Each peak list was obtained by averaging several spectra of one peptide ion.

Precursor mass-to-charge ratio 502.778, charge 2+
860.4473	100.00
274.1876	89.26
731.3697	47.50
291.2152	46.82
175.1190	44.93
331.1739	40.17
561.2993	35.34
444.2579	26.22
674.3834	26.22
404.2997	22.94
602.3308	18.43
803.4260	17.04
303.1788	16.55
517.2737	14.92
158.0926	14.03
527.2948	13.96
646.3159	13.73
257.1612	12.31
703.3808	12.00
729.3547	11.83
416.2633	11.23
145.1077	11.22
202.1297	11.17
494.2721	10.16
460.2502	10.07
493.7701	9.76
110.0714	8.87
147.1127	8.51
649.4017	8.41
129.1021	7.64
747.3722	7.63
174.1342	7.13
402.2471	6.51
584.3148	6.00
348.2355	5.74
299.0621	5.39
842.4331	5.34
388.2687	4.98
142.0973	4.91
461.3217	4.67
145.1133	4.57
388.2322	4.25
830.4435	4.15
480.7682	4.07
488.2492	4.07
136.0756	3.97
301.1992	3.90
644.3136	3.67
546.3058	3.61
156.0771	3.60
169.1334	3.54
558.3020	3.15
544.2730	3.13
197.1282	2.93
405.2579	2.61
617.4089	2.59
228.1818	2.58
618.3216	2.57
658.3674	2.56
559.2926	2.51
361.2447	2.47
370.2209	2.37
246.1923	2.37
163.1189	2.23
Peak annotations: 175.1190: y1; 274.1876: y2; 460.2502: y4; 561.2993: y5; 674.3834: y6; 803.4260: y7; 202.1297: b1; 331.1739: b2; 444.2579: b3; 602.3308: b5; 731.3697: b6; 830.4435: b7; 158.0926: y1-NH3; 257.1612: y2-NH3; 544.2730: y5-NH3; 527.2948: b4-H2O; 584.3148: b5-H2O; 174.1342: a1; 303.1788: a2; 416.2633: a3; 703.3808: a6; 493.7701: parent-H2O++; 145.1077: intact tag; 494.2721: parent-H2O++ isotope
Match: [iTRAQ4plex]-GELTGEVR [firm, 99%]
Molecular formula: C39[13C]3H73N12[15N]O15; Monoisotopic mass: 1003.5420 Da; Stretches of unproven order: none

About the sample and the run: Species sampled: Plasmodium falciparum. The peptide ions were fragmented by HCD.